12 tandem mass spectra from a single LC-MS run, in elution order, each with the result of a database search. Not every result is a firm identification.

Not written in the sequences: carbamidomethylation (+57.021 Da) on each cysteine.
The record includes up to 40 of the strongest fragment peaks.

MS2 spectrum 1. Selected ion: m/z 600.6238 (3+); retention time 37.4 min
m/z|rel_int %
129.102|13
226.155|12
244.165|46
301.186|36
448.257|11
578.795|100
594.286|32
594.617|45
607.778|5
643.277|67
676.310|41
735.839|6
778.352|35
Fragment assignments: 578.795 y11^2+; 643.277 b5; 244.165 y2; 594.617 parent-17^3+; 676.310 b12^2+; 301.186 y3; 778.352 b14^2+; 594.286 parent-18^3+; 129.102 y1-18; 226.155 y2-18; 448.257 y4; 607.778 b11^2+
ID: RNEQDAGRDTAHFGPK selected as M+1
Match confidence: fairly confident
Modified residues: none
Taxon: Pseudomonas putida
Observed mass: 1798.850 Da (M+1 peak)
Order not fixed by the main ion series: R1-D5, A6-A11, P15-K16

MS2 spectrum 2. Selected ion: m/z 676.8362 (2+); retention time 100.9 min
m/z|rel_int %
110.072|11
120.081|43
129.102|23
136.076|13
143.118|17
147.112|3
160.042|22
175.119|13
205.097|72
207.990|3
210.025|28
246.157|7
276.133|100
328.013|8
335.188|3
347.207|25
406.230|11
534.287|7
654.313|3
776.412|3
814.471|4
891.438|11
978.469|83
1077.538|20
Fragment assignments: 276.133 b3; 978.469 y9; 205.097 b2; 120.081 Imm-F; 129.102 y1-18; 1077.538 y10; 406.230 y4; 891.438 y8; 534.287 y5; 147.112 y1; 776.412 y7; 335.188 y3
ID: FGAVSDQ[Deamidated]LQATSK
Match confidence: fairly confident
Modified residues: deamidation on Q7
Error: -3.0 ppm
Taxon: Pseudomonas putida
Observed mass: 1351.658 Da
Order not fixed by the main ion series: F1-G2, Q7-L8, T11-S12

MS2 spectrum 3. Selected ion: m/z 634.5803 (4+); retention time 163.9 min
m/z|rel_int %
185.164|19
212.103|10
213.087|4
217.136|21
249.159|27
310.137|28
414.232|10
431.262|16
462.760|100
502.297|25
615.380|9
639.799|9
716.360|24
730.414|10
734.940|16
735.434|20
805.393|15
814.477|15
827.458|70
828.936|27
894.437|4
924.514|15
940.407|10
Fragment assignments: 462.760 y10^2+; 827.458 y9; 310.137 internal-PPD; 249.159 a2; 502.297 b4; 716.360 internal-PDKDFL; 431.262 y5; 924.514 y10; 805.393 b13^2+; 730.414 y8; 212.103 internal-NP; 414.232 y9^2+; 615.380 y7; 894.437 b7; 213.087 internal-PD
ID: YLKPDYNPDKDFLPPDLAAAAAK selected as M+2
Match confidence: fairly confident
Modified residues: none
Taxon: Pseudomonas putida
Observed mass: 2534.292 Da (M+2 peak)
Order not fixed by the main ion series: Y1-P4, D5-N7, P8-L13, L17-A18, A19-K23

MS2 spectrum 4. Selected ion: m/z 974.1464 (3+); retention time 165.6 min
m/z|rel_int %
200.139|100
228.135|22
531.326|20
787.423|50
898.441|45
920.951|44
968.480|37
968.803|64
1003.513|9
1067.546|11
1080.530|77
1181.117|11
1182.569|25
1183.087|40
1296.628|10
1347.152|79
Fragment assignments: 200.139 a2; 1347.152 y24^2+; 1080.530 y10; 898.441 y24^3+; 920.951 b16^2+; 968.480 parent-17^3+; 1182.569 y21^2+; 228.135 b2; 531.326 y5; 1067.546 y19^2+; 1296.628 y23^2+; 1003.513 y18^2+
ID: NITDIDDKIINRANEN[Deamidated]GETFDALTAR
Match confidence: leaning
Other possibilities: NITDIDDKIINRAN[Deamidated]ENGETFDALTAR (doubtful)
The fragments leave the site open.
Taxon: Pseudomonas putida
Observed mass: 2919.417 Da

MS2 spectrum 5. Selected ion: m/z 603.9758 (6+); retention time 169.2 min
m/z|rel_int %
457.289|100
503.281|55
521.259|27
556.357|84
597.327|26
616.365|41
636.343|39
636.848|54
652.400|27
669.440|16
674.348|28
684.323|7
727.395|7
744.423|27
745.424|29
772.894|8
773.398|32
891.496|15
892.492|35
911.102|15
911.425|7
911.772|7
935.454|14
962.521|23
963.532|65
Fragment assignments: 457.289 y4; 556.357 y5; 521.259 b4; 669.440 y6; 911.102 b24^3+; 684.323 b5
ID: HFHVYLQPDRESDEGAINVHGITDAFLVGKPR selected as M+1
Match confidence: tentative
Other possibilities: HFHVYLQPDRESDEGAIN[Deamidated]VHGITDAFLVGKPR (doubtful)
The 1 Da shift has two readings: isotope or deamidation.
Observed mass: 3617.811 Da (M+1 peak)

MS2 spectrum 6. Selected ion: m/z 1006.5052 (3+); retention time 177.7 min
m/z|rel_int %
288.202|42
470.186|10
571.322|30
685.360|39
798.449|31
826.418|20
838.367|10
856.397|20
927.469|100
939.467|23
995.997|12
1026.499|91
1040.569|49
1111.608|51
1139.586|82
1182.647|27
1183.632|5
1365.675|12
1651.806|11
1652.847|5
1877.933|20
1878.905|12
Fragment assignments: 1026.499 b10; 1139.586 b11; 1111.608 y10; 1040.569 y9; 288.202 y2; 685.360 y6; 798.449 y7; 571.322 y5; 1182.647 y11; 939.467 y17^2+; 826.418 y15^2+; 1877.933 y17; 856.397 b8; 995.997 y18^2+; 1365.675 b13; 1651.806 y15; 470.186 internal-PDEQ
ID: VHTSACTVAVLPEPDEQAAIEINPADLR selected as M+1
Match confidence: fairly confident
Modified residues: only the fixed ones
Taxon: Pseudomonas putida
Observed mass: 3016.494 Da (M+1 peak)
Order not fixed by the main ion series: V1-V8, A9-V10, P12-E13, P14-Q17, I20-E21, P24-D26, L27-R28

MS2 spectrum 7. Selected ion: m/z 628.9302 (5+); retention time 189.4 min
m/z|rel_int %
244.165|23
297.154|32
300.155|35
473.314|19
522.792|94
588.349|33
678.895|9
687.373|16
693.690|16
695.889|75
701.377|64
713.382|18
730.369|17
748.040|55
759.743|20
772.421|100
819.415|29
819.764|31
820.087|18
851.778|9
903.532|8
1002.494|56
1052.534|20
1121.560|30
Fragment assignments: 748.040 y20^3+; 300.155 b3; 588.349 y5; 1121.560 y20^2+; 819.415 y22^3+; 473.314 y4; 693.690 y19^3+; 678.895 y13^2+; 903.532 y8
ID: VAEVQGVTIYDDFAHHPTAIATTLDGLRK selected as M+2
Match confidence: leaning
Other possibilities: VAEVNGITIYDDFAHHPTAIATTLDGLRK selected as M+2 (doubtful); VAEVQGVTLYDDFAHHPTAIATTLDGLRK selected as M+2 (doubtful)
Observed mass: 3139.615 Da (M+2 peak)

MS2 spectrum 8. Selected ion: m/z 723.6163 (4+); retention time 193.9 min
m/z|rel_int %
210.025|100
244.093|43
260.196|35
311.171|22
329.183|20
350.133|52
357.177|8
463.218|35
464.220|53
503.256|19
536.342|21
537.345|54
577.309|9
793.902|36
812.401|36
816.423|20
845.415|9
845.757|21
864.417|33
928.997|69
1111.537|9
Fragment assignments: 928.997 y16^2+; 244.093 b3; 812.401 y20^3+; 329.183 a4; 816.423 y14^2+; 503.256 y4; 357.177 b4
ID: ADGLVWNYDPKGPYDVDQLLKEQAR selected as M+1
Match confidence: fairly confident
Modified residues: none
Taxon: Pseudomonas putida
Observed mass: 2890.436 Da (M+1 peak)
Order not fixed by the main ion series: A1-G3, W6-D9, P10-K11, G12-K21, E22-R25

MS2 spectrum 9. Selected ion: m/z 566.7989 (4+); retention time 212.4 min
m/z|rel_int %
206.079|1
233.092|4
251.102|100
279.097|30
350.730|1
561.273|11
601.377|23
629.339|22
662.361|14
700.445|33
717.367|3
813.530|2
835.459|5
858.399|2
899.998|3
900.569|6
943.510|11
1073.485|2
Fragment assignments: 251.102 a2; 700.445 y6; 279.097 b2; 601.377 y5; 629.339 y17^3+; 662.361 y18^3+; 943.510 y17^2+; 900.569 y8; 835.459 y15^2+; 899.998 y16^2+; 813.530 y7; 350.730 y6^2+
ID: DYVSEVDRAAEQSIVNALRK selected as M+1
Match confidence: fairly confident
Modified residues: none
Taxon: Pseudomonas putida
Observed mass: 2263.166 Da (M+1 peak)
Order not fixed by the main ion series: D1-Y2, V6-Q12, N16-K20

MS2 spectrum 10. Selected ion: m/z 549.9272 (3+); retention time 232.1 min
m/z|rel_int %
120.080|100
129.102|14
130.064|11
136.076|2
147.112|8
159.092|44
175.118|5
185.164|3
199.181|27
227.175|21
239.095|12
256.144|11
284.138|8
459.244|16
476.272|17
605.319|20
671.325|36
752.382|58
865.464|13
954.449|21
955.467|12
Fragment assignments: 120.080 Imm-F; 752.382 y6; 605.319 y5; 476.272 y4; 459.244 y4-17; 129.102 y1-18; 865.464 y7; 147.112 y1
ID: MSESFAELFEESLK selected as M+1
Match confidence: fairly confident
Modified residues: none
Taxon: Pseudomonas putida
Observed mass: 1646.760 Da (M+1 peak)
Order not fixed by the main ion series: M1-E7, E11-L13

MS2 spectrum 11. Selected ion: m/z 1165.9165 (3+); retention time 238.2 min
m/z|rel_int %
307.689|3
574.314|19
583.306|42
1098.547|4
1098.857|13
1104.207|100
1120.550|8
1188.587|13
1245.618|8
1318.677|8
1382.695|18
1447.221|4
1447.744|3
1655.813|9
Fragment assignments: 1104.207 y30^3+; 574.314 y10^2+; 1382.695 y25^2+; 1188.587 y21^2+; 1655.813 y30^2+; 1318.677 y23^2+; 1245.618 y11-17; 307.689 y5^2+
ID: ALPSSFQGAFLHSAEFDNLSIDLGTFDRVSPR selected as M+1
Match confidence: doubtful
Other possibilities: ALPSSFQGAFLHSAEFDNLSLDLGTFDRVSPR selected as M+1 (doubtful)
Mass alone cannot separate the I and L versions.
Observed mass: 3494.728 Da (M+1 peak)

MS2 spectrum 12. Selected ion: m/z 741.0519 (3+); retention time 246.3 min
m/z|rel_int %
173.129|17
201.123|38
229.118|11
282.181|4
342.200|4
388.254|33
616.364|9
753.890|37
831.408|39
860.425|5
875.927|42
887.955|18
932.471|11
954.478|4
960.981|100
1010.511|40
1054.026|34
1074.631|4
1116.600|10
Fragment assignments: 960.981 y17^2+; 875.927 y15^2+; 1010.511 y18^2+; 201.123 b2; 753.890 y13^2+; 1054.026 y19^2+; 388.254 y4; 173.129 a2; 932.471 y16^2+; 229.118 internal-DL; 616.364 y6; 860.425 y8; 342.200 internal-LVE; 282.181 b3-18
ID: LSVGIEDYRDLVEDLDGALK selected as M+1
Match confidence: leaning
Other possibilities: LSVGIEDYRDLIDDLDGALK selected as M+1 (doubtful)
More than one peptide fits the precursor and some of the fragments.
Observed mass: 2220.134 Da (M+1 peak)

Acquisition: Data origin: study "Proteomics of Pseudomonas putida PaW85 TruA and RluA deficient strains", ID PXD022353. Taxon: Pseudomonas putida KT2440. The peptides come from proteins digested with trypsin. Recorded on LTQ Orbitrap XL.